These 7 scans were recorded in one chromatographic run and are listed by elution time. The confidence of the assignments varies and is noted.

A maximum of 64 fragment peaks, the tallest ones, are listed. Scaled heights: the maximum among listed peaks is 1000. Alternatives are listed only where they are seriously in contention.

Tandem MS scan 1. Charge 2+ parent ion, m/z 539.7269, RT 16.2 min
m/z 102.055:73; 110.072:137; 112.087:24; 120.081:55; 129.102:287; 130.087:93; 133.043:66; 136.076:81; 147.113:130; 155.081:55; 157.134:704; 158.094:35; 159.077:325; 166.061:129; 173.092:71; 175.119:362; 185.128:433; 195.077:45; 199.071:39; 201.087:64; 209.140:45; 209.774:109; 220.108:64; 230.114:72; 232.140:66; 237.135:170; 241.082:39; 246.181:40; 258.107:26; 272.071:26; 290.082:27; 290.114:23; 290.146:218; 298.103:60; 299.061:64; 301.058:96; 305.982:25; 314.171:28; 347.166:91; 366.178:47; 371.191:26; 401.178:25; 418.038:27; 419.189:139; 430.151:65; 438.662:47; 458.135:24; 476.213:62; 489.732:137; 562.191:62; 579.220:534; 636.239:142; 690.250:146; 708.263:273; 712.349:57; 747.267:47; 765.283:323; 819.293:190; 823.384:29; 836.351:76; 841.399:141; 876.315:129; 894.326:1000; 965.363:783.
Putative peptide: LAEE[Carbamidomethyl]C[Carbamidomethyl]EDR [toss-up]; LAE[Carbamidomethyl]EC[Carbamidomethyl]EDR [long shot]
Positional isomers that this scan does not fully resolve.
Fragment matches for the leading candidate: y1 = 175.119, y2 = 290.146, y3 = 419.189, y4 = 579.220, y4^2 = 290.114, y5 = 765.283, y6 = 894.326, y7 = 965.363, b2 = 185.128, b3 = 314.171, y1-NH3 = 158.094, y3-H2O = 401.178, y4-NH3 = 562.191, y5-H2O = 747.267, y6-H2O = 876.315, y6-H2O^2 = 438.662, a2 = 157.134, AE-CO internal = 173.092, AE internal = 201.087, C[Carbamidomethyl]E-H2O internal = 272.071, C[Carbamidomethyl]E internal = 290.082, Imm-E = 102.055, Imm-R-NH3 = 112.087, Imm-C(cam) = 133.043

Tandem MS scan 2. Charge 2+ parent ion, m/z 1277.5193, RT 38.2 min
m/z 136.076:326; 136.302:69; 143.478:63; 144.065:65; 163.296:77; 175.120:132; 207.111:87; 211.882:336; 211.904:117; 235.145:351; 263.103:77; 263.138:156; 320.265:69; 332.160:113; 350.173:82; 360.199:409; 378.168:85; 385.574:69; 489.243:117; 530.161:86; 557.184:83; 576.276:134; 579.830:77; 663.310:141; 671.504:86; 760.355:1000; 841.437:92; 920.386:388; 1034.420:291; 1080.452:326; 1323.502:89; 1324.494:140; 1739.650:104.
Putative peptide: YVSFDTTSNSQC[Carbamidomethyl]ENC[Carbamidomethyl]PSSEGQR as its M+1 isotope [near certain]
Fragment matches: y1 = 175.120, y3 = 360.199, y4 = 489.243, y5 = 576.276, y6 = 663.310, y7 = 760.355, y8 = 920.386, y9 = 1034.420, y11 = 1323.502, y15 = 1739.650, b2 = 263.138, b3 = 350.173, b3-H2O = 332.160, a2 = 235.145, FD internal = 263.103, Imm-Y = 136.076

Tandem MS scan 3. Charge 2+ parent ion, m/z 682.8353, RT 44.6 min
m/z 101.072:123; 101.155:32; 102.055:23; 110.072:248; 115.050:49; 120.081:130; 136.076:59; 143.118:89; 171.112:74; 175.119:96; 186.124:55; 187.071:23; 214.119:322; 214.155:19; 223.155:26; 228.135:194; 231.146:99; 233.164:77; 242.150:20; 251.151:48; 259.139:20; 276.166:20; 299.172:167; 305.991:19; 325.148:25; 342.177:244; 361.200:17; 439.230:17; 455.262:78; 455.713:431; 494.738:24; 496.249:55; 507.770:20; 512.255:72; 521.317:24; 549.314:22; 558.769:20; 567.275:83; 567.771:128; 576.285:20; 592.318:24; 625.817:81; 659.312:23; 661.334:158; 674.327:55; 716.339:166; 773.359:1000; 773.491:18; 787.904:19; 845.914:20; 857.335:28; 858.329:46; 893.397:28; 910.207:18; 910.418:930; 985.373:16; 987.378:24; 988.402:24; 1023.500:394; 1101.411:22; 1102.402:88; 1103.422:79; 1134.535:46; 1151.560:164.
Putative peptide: [Carbamyl]-AVQLHGGYGYTR [very likely]
Fragment matches: y1 = 175.119, y2 = 276.166, y3 = 439.230, y4 = 496.249, y5 = 659.312, y6 = 716.339, y7 = 773.359, y8 = 910.418, y8^2 = 455.713, y9 = 1023.500, y9^2 = 512.255, y10 = 1151.560, y10^2 = 576.285, y11^2 = 625.817, b1 = 115.050, b2 = 214.119, b3 = 342.177, b4 = 455.262, b5 = 592.318, y2-NH3 = 259.139, y8-NH3 = 893.397, y10-NH3 = 1134.535, y10-H2O^2 = 567.275, y10-NH3^2 = 567.771, b3-NH3 = 325.148, a2 = 186.124, precursor-NH3^2 = 674.327, QL-CO internal = 214.155, LH-CO internal = 223.155, VQ internal = 228.135, QL internal = 242.150, LH internal = 251.151, Imm-Q = 101.072, Imm-H = 110.072, Imm-Y = 136.076

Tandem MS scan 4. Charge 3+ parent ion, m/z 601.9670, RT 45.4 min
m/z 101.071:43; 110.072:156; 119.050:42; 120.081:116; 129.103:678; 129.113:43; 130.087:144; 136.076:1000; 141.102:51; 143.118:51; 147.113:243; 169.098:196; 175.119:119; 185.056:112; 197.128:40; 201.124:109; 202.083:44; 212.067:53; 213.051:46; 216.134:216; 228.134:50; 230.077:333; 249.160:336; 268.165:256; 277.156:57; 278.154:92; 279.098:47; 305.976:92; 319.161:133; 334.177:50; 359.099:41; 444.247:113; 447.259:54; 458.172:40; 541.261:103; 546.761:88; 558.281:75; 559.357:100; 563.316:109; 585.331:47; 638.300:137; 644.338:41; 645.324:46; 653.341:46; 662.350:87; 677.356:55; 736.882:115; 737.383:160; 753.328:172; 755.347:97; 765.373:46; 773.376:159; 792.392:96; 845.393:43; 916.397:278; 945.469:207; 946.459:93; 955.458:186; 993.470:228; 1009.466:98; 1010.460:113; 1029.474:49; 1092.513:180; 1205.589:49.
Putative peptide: DNTPAVIHYDMVKGDK as its M+1 isotope [near certain]
Fragment matches: y1 = 147.113, y3 = 319.161, y4 = 447.259, y7 = 792.392, y8 = 955.458, y9 = 1092.513, y9^2 = 546.761, y10 = 1205.589, y13^2 = 736.882, b2 = 230.077, y1-H2O = 129.103, y1-NH3 = 130.087, b2-H2O = 212.067, b2-NH3 = 213.051, b9-H2O = 993.470, a2 = 202.083, PAV internal = 268.165, Imm-H = 110.072, Imm-Y = 136.076, y13^2 iso1 = 737.383

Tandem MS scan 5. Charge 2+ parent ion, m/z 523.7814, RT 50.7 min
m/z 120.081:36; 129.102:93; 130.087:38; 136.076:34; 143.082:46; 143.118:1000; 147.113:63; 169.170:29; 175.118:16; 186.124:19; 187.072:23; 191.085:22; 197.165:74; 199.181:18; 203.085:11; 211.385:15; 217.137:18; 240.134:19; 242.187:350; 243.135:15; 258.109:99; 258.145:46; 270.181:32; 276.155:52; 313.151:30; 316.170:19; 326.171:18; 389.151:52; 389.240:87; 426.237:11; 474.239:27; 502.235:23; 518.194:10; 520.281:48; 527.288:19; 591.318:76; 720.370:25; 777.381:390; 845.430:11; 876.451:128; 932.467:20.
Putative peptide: [Carbamidomethyl]-IVGEAMLEK [very likely]
Fragment matches: y1 = 147.113, y2 = 276.155, y3 = 389.240, y4 = 520.281, y5 = 591.318, y7 = 777.381, y8 = 876.451, b2 = 270.181, b5 = 527.288, y1-H2O = 129.102, y1-NH3 = 130.087, y2-H2O = 258.145, a1 = 143.118, a2 = 242.187, GE internal = 187.072, AM internal = 203.085, LE internal = 243.135, GEA internal = 258.109, AML internal = 316.170, GEAM internal = 389.151

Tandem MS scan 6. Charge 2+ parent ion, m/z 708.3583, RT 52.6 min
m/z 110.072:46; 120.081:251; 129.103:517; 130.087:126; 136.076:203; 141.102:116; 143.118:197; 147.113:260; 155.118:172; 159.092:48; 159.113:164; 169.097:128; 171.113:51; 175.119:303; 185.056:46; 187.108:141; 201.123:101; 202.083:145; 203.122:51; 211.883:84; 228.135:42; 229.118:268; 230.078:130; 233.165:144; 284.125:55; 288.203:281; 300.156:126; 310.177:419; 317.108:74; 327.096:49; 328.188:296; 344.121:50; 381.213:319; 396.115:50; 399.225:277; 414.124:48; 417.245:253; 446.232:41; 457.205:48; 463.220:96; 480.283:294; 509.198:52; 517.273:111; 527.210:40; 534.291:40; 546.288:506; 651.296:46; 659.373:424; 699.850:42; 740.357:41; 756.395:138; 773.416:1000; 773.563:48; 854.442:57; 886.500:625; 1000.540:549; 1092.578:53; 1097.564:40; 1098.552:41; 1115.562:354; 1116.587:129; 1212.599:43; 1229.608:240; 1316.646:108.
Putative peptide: VSNN[Deamidated]NLNIEEIR [very likely]
Fragment matches: y1 = 175.119, y2 = 288.203, y3 = 417.245, y4 = 546.288, y5 = 659.373, y6 = 773.416, y7 = 886.500, y8 = 1000.540, y9 = 1115.562, y10 = 1229.608, y11 = 1316.646, b2 = 187.108, y6-NH3 = 756.395, y9-H2O = 1097.564, y9-NH3 = 1098.552, b2-H2O = 169.097, b3-NH3 = 284.125, a2 = 159.113, precursor-NH3^2 = 699.850, SN internal = 202.083, NL internal = 228.135, NN[Deamidated] internal = 230.078, SNN[Deamidated] internal = 317.108, NN[Deamidated]N internal = 344.121, NN[Deamidated]NL internal = 457.205

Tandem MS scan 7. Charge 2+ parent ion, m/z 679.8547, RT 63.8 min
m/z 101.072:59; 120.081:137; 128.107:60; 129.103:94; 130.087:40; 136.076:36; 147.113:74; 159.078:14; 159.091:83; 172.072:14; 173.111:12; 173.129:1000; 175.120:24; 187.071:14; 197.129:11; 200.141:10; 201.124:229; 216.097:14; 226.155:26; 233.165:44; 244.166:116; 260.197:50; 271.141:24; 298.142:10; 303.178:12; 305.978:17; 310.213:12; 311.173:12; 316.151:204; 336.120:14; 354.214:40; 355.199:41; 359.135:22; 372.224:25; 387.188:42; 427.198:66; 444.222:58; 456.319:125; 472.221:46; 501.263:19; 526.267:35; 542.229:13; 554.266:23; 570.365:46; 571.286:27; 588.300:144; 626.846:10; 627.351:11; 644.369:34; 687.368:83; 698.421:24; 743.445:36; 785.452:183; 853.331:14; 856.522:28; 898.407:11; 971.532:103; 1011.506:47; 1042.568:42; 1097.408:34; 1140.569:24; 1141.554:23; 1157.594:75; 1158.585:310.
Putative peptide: SIDAWSQNPVLK as its M+1 isotope [very likely]
Fragment matches: y1 = 147.113, y2 = 260.197, y4 = 456.319, y5 = 570.365, y6 = 698.421, y7 = 785.452, y8 = 971.532, y9 = 1042.568, y10 = 1157.594, b2 = 201.124, b3 = 316.151, b4 = 387.188, y1-H2O = 129.103, y1-NH3 = 130.087, y10-NH3 = 1140.569, b3-H2O = 298.142, a2 = 173.129, DA-CO internal = 159.078, DA internal = 187.071, PV internal = 197.129, SQ internal = 216.097, PVL internal = 310.213, NPV internal = 311.173, Imm-Q = 101.072, Imm-W = 159.091

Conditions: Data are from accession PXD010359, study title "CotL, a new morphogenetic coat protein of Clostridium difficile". The origin of the sample is Clostridioides difficile 630. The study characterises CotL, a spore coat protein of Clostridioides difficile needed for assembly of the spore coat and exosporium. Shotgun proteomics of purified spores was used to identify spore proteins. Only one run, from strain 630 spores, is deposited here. Recorded for this sample: strain: 630; material: spores; extract: total spore proteins, urea 8 M. The enzyme used for digestion was trypsin. Fragmentation by HCD; spectra measured on Q Exactive HF.